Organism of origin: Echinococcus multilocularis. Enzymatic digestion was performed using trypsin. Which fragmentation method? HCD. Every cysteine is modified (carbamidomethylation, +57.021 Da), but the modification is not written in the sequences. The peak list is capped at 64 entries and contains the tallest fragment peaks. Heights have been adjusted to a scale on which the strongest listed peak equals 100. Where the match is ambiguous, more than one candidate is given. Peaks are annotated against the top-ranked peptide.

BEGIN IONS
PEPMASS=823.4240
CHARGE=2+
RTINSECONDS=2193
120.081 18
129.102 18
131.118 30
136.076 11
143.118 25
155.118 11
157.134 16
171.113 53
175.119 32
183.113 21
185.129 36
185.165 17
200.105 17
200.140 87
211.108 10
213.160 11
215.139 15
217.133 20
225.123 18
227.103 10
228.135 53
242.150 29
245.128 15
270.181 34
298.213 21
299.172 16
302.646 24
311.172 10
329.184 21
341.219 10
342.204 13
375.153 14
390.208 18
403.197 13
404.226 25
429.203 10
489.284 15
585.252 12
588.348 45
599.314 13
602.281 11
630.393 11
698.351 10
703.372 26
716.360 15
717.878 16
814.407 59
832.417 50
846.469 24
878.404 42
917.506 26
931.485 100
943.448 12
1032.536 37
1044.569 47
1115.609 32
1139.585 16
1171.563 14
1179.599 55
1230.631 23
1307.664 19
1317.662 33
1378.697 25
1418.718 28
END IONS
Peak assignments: 175.119 [y1], 390.208 [y3], 489.284 [y4], 588.348 [y5], 703.372 [y6], 832.417 [y7], 931.485 [y8], 1044.569 [y9], 1115.609 [y10], 1230.631 [y11], 1317.662 [y12], 1418.718 [y13], 228.135 [b2], 329.184 [b3], 602.281 [b6], 211.108 [b2-NH3], 311.172 [b3-H2O], 585.252 [b6-NH3], 200.140 [a2], 814.407 [parent-H2O(2+)], 157.134 [int(AI-CO)], 185.129 [int(AI)], 185.165 [int(IV-CO)], 213.160 [int(IV)], 215.139 [int(LT)], 342.204 [int(IVE)], 375.153 [int(TSDA)]
Possible peptides:
* NLTSDAIVEDVVNTR [0.99]
Molecular formula: C68H116N20O27
Monoisotopic mass: 1644.8319 Da
Error: +1.0 ppm
Cleavages seen: 12 of 14
Source protein: Probable imidazolonepropionase (EmuJ_001045500, A0A068YKP8)
Position in protein: 205-219
Organism: Echinococcus multilocularis
Observed mass: 1644.833 Da
Order taken from the database: N1-L2, N13-T14